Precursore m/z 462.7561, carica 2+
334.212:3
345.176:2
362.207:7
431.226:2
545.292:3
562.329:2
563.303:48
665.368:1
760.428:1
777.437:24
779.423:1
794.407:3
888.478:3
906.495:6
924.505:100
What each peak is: a2 334.21, b2-NH3 345.18, b2 362.21, b3-H2O 431.23, b4-NH3 545.29, b4 562.33, y5 563.30, y6 777.44, p 924.51
What it could be: {"FK[hydroxyisobutyryl]SLSEK": "90%"}
Mods: hydroxyisobutyrylation on K2 | Elemental formula: C42H69N9O14 | Theoretical neutral mass: 923.4964 Da | Matched intensity: 93% | Backbone bonds with an ion: 3 of 6 | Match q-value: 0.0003 | From protein: Sodium-coupled monocarboxylate transporter 1 (Slc5a8, Q8BYF6) | Residues: 373-379 | Species: Mus musculus

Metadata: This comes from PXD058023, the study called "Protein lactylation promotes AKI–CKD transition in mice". Organism: Mus musculus. Sample conditions: material: kidney. Digested with trypsin. Acquisition instrument: timsTOF Pro. Fragment peaks have been charge-reduced to 1+ wherever their charge could be determined.